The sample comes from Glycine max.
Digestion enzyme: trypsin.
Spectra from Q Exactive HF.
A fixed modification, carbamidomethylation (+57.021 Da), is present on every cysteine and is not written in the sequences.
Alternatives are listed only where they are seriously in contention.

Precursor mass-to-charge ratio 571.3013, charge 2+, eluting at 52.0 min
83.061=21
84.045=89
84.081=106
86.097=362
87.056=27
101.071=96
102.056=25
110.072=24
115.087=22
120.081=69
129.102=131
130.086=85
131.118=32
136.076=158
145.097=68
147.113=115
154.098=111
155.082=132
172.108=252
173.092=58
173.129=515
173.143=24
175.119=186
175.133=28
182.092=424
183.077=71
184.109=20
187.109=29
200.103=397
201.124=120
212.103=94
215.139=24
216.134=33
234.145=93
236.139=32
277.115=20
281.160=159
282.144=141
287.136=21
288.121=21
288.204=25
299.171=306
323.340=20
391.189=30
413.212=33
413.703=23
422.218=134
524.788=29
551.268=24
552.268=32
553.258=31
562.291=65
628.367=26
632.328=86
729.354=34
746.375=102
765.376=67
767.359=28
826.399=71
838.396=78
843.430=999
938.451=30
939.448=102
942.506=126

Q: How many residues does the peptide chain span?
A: Length: 10 residues.

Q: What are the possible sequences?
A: QAVPNTNLER - firm

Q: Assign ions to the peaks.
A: 843.430 -> y7; 182.092 -> b2-H2O; 200.103 -> b2; 86.097 -> imm L/I; 299.171 -> b3; 172.108 -> a2; 175.119 -> y1; 281.160 -> b3-H2O; 282.144 -> b3-NH3; 422.218 -> y7 2+; 942.506 -> y8; 746.375 -> y6; 101.071 -> a1; 212.103 -> int. PN; 84.045 -> imm E-H2O; 632.328 -> y5; 826.399 -> y7-NH3; 183.077 -> b2-NH3; 562.291 -> parent-H2O 2+; 729.354 -> y6-NH3; 413.212 -> y7-H2O 2+; 87.056 -> imm N; 102.056 -> imm E; 413.703 -> y7-NH3 2+; 287.136 -> y2-NH3; 184.109 -> int. PN-CO